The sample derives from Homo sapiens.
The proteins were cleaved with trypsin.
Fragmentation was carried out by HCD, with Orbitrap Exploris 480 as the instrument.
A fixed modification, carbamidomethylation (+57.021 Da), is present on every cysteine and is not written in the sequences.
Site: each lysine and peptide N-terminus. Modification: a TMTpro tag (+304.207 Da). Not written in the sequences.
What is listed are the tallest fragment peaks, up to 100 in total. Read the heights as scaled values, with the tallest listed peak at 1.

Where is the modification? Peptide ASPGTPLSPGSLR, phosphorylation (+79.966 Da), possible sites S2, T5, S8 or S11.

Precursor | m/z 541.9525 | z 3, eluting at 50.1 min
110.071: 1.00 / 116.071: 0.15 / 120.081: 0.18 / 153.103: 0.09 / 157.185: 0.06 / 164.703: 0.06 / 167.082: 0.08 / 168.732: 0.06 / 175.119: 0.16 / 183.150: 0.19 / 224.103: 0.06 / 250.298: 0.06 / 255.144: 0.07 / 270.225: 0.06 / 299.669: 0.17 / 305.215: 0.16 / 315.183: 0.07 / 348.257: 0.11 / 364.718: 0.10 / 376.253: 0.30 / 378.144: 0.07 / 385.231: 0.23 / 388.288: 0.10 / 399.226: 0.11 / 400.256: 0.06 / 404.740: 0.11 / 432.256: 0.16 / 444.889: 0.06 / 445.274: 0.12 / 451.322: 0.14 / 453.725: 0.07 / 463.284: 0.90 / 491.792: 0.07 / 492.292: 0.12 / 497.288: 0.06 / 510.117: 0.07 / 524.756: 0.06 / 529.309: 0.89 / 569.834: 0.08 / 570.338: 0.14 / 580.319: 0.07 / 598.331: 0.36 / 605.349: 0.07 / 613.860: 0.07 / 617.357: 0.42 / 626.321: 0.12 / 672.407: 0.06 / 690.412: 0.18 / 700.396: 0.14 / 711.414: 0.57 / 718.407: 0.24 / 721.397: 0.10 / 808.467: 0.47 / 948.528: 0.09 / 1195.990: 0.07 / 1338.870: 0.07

Putting the modification on S8 matches y8++ at 453.725 and b5+ at 718.407; putting it on T5 does not. Agreement with y4+ at 432.256 and y5+ at 529.309 is found for S8 but not for S11. Putting the modification on S8 matches b2+ at 463.284, b4+ at 617.357 and b5+ at 718.407; putting it on S2 does not. With the modification at S8, the peptide reads ASPGTPLS(+79.97)PGSLR.

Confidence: 99%
Labelled peaks: 175.119 -> y1+ | 432.256 -> y4+ | 529.309 -> y5+ | 453.725 -> y8++ | 376.253 -> b1+ | 463.284 -> b2+ | 617.357 -> b4+ | 718.407 -> b5+ | 598.331 -> y6-H3PO4+ | 299.669 -> y6-H3PO4++ | 711.414 -> y7-H3PO4+ | 808.467 -> y8-H3PO4+ | 404.740 -> y8-H3PO4++ | 445.274 -> b2-H2O+ | 700.396 -> b5-H2O+ | 348.257 -> a1+ | 690.412 -> a5+ | 378.144 -> int(PLS(+79.97)) | 305.215 -> intact tag